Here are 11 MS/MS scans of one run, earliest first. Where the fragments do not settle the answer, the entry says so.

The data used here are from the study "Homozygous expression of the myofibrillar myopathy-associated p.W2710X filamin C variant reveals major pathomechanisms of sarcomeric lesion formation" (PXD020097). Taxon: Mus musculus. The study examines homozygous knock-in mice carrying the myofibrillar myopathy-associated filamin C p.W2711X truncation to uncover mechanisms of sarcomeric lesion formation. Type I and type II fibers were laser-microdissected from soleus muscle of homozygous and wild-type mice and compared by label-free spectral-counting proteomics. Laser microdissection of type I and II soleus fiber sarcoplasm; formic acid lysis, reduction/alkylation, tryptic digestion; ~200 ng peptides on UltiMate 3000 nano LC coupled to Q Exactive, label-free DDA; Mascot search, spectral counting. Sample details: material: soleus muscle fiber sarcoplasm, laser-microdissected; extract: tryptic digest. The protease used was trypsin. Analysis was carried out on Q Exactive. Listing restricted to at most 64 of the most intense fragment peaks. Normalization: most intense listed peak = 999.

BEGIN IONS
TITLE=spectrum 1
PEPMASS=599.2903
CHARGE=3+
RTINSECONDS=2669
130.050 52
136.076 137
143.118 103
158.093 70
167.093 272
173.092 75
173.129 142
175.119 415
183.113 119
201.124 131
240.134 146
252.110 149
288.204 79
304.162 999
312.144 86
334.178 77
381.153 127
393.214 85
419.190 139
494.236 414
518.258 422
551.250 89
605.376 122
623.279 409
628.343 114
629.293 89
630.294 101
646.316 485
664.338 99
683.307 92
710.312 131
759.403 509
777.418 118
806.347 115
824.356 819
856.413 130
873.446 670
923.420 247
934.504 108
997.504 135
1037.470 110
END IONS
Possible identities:
- (+57.02)-HGEIESNVNLQVDER	tentative
- H(+57.02)GEIESNVNLQVDER	doubtful
The doubt is over which residue is modified.
Labelled peaks, assuming the first:
  158.093 y(1)-NH3
  167.093 a(1)
  175.119 y(1)
  252.110 b(2)
  304.162 y(2)
  312.144 b(5) 2+
  381.153 b(3)
  419.190 y(3)
  494.236 b(4)
  518.258 y(4)
  623.279 b(5)
  629.293 y(5)-NH3
  646.316 y(5)
  710.312 b(6)
  759.403 y(6)
  806.347 b(7)-H2O
  824.356 b(7)
  856.413 y(7)-NH3
  873.446 y(7)
  923.420 b(8)
  1037.470 b(9)

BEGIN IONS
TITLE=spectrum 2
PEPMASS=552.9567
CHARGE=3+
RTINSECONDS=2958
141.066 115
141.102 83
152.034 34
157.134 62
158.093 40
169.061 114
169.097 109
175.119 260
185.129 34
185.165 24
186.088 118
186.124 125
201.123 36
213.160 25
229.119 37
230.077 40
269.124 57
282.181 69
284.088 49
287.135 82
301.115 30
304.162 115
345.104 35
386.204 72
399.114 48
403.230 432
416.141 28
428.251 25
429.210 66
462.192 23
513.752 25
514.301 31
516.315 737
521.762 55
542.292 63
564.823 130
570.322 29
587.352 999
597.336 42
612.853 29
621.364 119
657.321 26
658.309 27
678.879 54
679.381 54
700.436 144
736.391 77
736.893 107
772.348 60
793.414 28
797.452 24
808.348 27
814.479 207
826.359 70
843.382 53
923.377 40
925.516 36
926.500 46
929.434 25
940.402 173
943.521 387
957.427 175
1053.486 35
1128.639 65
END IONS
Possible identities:
- ANDDLK(+57.02)ENIAIVER	leaning
Labelled peaks:
  157.134 internal IA-CO
  158.093 a(2)
  169.061 b(2)-NH3
  175.119 y(1)
  185.129 internal IA
  185.165 internal IV-CO
  186.088 b(2)
  201.123 internal DL-CO
  213.160 internal IV
  229.119 internal DL
  230.077 internal ND
  284.088 b(3)-NH3
  287.135 y(2)-NH3
  301.115 b(3)
  304.162 y(2)
  345.104 internal NDD
  386.204 y(3)-NH3
  399.114 b(4)-NH3
  403.230 y(3)
  416.141 b(4)
  428.251 internal LK(+57.02)E
  429.210 internal K(+57.02)EN
  516.315 y(4)
  542.292 internal LK(+57.02)EN
  564.823 y(9) 2+
  570.322 y(5)-NH3
  587.352 y(5)
  612.853 y(10)-NH3 2+
  621.364 y(10) 2+
  678.879 y(11) 2+
  679.381 y(11) 2+ M+1
  700.436 y(6)
  736.391 y(12) 2+
  736.893 y(12) 2+ M+1
  793.414 y(13) 2+
  797.452 y(7)-NH3
  814.479 y(7)
  826.359 b(7)-NH3
  843.382 b(7)
  925.516 y(8)-H2O
  926.500 y(8)-NH3
  929.434 a(8)
  940.402 b(8)-NH3
  943.521 y(8)
  957.427 b(8)
  1053.486 b(9)-NH3
  1128.639 y(9)

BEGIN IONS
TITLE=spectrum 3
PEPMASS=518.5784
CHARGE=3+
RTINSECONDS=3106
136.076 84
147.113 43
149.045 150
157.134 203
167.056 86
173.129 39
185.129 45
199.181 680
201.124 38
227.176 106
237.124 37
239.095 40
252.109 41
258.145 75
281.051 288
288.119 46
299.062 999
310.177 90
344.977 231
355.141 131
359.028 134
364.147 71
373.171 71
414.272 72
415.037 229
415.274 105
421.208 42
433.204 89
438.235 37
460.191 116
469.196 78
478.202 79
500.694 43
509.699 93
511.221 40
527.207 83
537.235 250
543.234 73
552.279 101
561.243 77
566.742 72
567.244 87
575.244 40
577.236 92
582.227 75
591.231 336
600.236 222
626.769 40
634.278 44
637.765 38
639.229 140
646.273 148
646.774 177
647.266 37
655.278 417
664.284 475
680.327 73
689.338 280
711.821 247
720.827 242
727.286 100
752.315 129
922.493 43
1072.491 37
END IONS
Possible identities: not identified

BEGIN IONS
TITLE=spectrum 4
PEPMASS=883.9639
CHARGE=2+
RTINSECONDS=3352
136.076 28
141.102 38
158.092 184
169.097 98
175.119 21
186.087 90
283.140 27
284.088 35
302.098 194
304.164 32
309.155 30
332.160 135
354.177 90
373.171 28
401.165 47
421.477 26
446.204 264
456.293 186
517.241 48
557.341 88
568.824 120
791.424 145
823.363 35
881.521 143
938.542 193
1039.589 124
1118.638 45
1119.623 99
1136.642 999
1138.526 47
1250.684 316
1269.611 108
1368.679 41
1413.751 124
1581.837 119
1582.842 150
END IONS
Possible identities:
- (+57.02)-GAPAYNPTGPQVTPLAR	leaning
Labelled peaks:
  136.076 imm Y
  141.102 internal AP-CO
  158.092 a(2)
  169.097 internal AP
  175.119 y(1)
  186.087 b(2)
  283.140 b(3)
  332.160 internal PAY
  354.177 b(4)
  446.204 internal PAYN
  456.293 y(4)
  517.241 b(5)
  557.341 y(5)
  568.824 y(11) 2+
  791.424 y(15) 2+
  881.521 y(8)
  938.542 y(9)
  1039.589 y(10)
  1118.638 y(11)-H2O
  1119.623 y(11)-NH3
  1136.642 y(11)
  1250.684 y(12)
  1413.751 y(13)
  1581.837 y(15)
  1582.842 y(15) M+1

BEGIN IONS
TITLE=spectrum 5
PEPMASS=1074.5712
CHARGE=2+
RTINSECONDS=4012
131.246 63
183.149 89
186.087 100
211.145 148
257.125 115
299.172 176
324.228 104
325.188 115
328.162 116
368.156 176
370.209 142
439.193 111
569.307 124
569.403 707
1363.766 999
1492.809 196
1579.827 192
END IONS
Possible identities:
- AINAAGASEPK(+27.99)YYSQPILVK	doubtful
Labelled peaks:
  183.149 internal PI-CO
  186.087 internal NA
  211.145 internal PI
  257.125 internal NAA
  299.172 b(3)
  324.228 internal PIL
  370.209 b(4)
  569.307 b(7)
  569.403 y(5)
  1363.766 y(11)
  1492.809 y(12)
  1579.827 y(13)

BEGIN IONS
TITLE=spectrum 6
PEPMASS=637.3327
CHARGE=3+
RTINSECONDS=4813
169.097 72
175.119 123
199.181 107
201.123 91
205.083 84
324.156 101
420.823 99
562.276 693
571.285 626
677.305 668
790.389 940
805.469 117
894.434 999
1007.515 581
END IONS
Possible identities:
- (+57.02)-DRLEPPELILDANMAR	doubtful
Labelled peaks:
  175.119 y(1)
  324.156 internal EPP
  562.276 y(5)
  571.285 b(4)
  677.305 y(6)
  790.389 y(7)
  894.434 b(7)
  1007.515 b(8)

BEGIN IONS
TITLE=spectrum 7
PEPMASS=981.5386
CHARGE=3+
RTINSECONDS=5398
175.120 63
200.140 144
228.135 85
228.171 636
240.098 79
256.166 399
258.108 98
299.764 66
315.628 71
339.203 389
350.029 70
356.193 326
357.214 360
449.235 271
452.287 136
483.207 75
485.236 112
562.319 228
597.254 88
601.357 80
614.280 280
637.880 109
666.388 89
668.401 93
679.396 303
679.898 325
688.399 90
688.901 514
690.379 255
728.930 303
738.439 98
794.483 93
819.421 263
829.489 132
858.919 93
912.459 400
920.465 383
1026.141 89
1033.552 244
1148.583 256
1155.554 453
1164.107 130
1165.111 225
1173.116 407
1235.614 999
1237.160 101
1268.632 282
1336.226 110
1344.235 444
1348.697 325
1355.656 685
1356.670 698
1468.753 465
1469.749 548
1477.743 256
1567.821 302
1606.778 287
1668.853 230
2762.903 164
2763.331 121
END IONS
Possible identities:
- (+57.02)-VVTLKPTVLEHTVISLNEGEQYLFR	leaning
Labelled peaks:
  175.120 y(1)
  200.140 internal LN-CO
  228.135 internal LN
  228.171 a(2)
  240.098 internal EQ-H2O
  256.166 b(2)
  258.108 internal EQ
  339.203 b(3)-H2O
  357.214 b(3)
  452.287 b(4)-H2O
  637.880 b(11) 2+
  679.396 b(12)-H2O 2+
  679.898 b(12)-NH3 2+
  688.399 b(12) 2+
  728.930 b(13)-H2O 2+
  794.483 b(14) 2+
  829.489 b(15)-NH3 2+
  912.459 y(7)
  1155.554 y(9)
  1164.107 y(20)-H2O 2+
  1173.116 y(20) 2+
  1237.160 y(21) 2+
  1268.632 y(10)
  1344.235 y(23) 2+
  1355.656 y(11)
  1356.670 y(11) M+1
  1468.753 y(12)
  1469.749 y(12) M+1
  1567.821 y(13)
  1668.853 y(14)

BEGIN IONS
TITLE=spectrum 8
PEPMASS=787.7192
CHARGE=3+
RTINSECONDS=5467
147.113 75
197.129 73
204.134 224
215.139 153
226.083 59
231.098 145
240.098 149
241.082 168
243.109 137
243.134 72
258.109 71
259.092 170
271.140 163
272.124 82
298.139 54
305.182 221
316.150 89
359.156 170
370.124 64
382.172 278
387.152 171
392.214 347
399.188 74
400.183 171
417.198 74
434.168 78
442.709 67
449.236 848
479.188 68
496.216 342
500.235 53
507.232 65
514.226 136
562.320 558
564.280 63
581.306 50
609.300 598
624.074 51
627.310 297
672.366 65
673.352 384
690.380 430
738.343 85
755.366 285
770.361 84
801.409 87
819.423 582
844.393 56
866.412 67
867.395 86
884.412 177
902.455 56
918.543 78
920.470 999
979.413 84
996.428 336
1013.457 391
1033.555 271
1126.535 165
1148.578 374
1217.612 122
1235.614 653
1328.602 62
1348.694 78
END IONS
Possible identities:
- ENK(+27.99)NLQEEISDLTEQLGSTGK	tentative
- (+27.99)-ENKNLQEEISDLTEQLGSTGK	doubtful
The doubt is over which residue is modified.
Labelled peaks, assuming the first:
  147.113 y(1)
  197.129 internal LT-H2O
  204.134 y(2)
  215.139 internal LT
  226.083 b(2)-H2O
  231.098 internal TE
  240.098 internal QE-H2O
  241.082 internal EE-H2O
  243.134 internal EI
  258.109 internal QE
  259.092 internal EE
  271.140 internal NK(+27.99)
  298.139 internal ISD-H2O
  305.182 y(3)
  316.150 internal ISD
  359.156 internal TEQ
  382.172 b(3)-H2O
  387.152 internal QEE
  392.214 y(4)
  400.183 b(3)
  417.198 internal SDLT
  442.709 b(7) 2+
  449.236 y(5)
  496.216 b(4)-H2O
  500.235 internal LQEE
  507.232 b(8) 2+
  514.226 b(4)
  562.320 y(6)
  609.300 b(5)-H2O
  627.310 b(5)
  672.366 y(7)-H2O
  673.352 y(7)-NH3
  690.380 y(7)
  738.343 b(6)-NH3
  755.366 b(6)
  801.409 y(8)-H2O
  819.423 y(8)
  884.412 b(7)
  902.455 y(9)-H2O
  920.470 y(9)
  996.428 b(8)-NH3
  1013.457 b(8)
  1033.555 y(10)
  1126.535 b(9)
  1148.578 y(11)
  1217.612 y(12)-H2O
  1235.614 y(12)
  1328.602 b(11)
  1348.694 y(13)

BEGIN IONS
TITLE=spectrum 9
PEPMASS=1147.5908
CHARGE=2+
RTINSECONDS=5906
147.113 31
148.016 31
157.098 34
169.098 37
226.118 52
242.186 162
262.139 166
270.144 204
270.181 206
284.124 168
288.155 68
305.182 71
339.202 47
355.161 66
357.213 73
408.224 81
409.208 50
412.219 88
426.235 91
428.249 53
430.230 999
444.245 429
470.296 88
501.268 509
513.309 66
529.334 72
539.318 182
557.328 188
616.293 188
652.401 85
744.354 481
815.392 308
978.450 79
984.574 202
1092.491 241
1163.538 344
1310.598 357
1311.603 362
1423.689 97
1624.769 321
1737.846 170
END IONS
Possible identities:
- SSLK(+27.99)LLSNLFANYAGADAPADK	fairly confident
Labelled peaks:
  147.113 y(1)
  169.098 internal AP
  242.186 internal LK(+27.99)-CO
  262.139 y(2)
  270.144 b(3)-H2O
  270.181 internal LK(+27.99)
  284.124 internal DAP
  288.155 b(3)
  339.202 internal SLK(+27.99)-H2O
  355.161 internal ADAP
  357.213 internal SLK(+27.99)
  412.219 y(4)-H2O
  426.235 b(4)-H2O
  428.249 internal LLSN
  430.230 y(4)
  444.245 b(4)
  470.296 internal SLK(+27.99)L
  501.268 y(5)
  529.334 a(5)
  539.318 b(5)-H2O
  557.328 b(5)
  616.293 y(6)
  652.401 b(6)-H2O
  744.354 y(8)
  815.392 y(9)
  978.450 y(10)
  984.574 b(9)
  1092.491 y(11)
  1163.538 y(12)
  1310.598 y(13)
  1311.603 y(13) M+1
  1423.689 y(14)
  1624.769 y(16)
  1737.846 y(17)

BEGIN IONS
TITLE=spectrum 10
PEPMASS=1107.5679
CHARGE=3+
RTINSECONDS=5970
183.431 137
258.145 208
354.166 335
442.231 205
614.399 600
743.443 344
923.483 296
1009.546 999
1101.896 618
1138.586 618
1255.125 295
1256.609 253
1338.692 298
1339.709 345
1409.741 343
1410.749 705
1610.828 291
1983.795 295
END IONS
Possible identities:
- QLEAEKLELQSALEEAEASLEHEEGK(+27.99)ILR	tentative
Labelled peaks:
  258.145 internal EK
  354.166 b(3)-NH3
  442.231 b(4)
  614.399 y(5)
  743.443 y(6)
  923.483 b(8)-H2O
  1009.546 y(8)
  1101.896 p-NH3 3+
  1138.586 y(9)
  1255.125 y(22) 2+
  1338.692 y(11)
  1409.741 y(12)

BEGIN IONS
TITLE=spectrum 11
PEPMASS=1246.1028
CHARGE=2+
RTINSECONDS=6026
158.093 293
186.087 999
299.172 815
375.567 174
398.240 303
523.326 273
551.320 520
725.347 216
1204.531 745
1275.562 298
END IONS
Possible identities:
- (+57.02)-GALVLGYEGWLAGYQMNFETSK	tentative
Labelled peaks:
  158.093 a(2)
  186.087 b(2)
  299.172 b(3)
  398.240 b(4)
  725.347 y(6)
  1204.531 y(10)
  1275.562 y(11)